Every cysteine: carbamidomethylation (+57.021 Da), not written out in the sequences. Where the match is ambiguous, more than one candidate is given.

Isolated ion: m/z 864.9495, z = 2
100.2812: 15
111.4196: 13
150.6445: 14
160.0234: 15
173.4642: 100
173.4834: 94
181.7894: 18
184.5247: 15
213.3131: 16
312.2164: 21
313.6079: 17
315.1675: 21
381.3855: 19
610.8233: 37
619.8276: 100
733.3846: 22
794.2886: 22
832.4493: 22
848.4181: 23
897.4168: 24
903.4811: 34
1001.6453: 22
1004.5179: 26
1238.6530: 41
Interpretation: YVLDPHTAVGVEATTR
Conf.: fairly confident
Lower-ranked matches: -
PTMs: none | Calculated mass: 1727.8842 Da | Share of listed intensity explained: 38% | Backbone bonds with an ion: 5 of 15
Annotated peaks: 610.82 = y12-18^2+, 619.83 = y12^2+, 733.38 = y7, 832.45 = y8, 903.48 = y9, 1004.52 = y10, 1238.65 = y12

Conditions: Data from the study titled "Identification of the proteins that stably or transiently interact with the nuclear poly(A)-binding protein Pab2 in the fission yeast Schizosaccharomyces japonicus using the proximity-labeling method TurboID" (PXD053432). Sample origin: Schizosaccharomyces japonicus. Conditions of this sample: material: vegetative cells; genotype: Pab2-TurboID fusion; treatment: bait: Pab2-TurboID proximity labeling; extract: streptavidin enrichment of biotinylated proteins. Proteins were subjected to digestion with trypsin. Fragmentation was carried out by HCD, with Orbitrap Fusion as the instrument.